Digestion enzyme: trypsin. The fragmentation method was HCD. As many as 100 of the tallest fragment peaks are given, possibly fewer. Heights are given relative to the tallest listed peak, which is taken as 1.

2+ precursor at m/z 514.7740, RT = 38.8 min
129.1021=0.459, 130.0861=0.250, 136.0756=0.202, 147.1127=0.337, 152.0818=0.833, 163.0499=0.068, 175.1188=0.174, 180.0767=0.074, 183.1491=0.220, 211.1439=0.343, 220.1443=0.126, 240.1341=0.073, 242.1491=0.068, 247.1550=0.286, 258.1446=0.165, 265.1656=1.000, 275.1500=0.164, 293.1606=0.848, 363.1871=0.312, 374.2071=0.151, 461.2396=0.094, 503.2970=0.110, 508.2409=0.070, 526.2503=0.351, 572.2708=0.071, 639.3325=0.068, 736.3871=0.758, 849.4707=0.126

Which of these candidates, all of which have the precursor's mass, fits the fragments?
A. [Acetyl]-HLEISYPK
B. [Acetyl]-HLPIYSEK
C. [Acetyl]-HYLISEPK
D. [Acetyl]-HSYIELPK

Answer: B
The b and y ion matches total 5 for A, 9 for B, 3 for C and 3 for D.

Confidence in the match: 99%
Fragment ions: 129.1021: y(1)-H2O+, 130.0861: y(1)-NH3+, 136.0756: immonium Y, 147.1127: y(1)+, 152.0818: a(1)+, 180.0767: b(1)+, 183.1491: LP-CO internal, 211.1439: LP internal, 258.1446: y(2)-H2O+, 265.1656: a(2)+, 275.1500: b(2)-H2O+, 293.1606: b(2)+, 363.1871: y(3)+, 374.2071: PIY internal, 461.2396: PIYS internal, 503.2970: b(4)+, 508.2409: y(4)-H2O+, 526.2503: y(4)+, 639.3325: y(5)+, 736.3871: y(6)+, 849.4707: y(7)+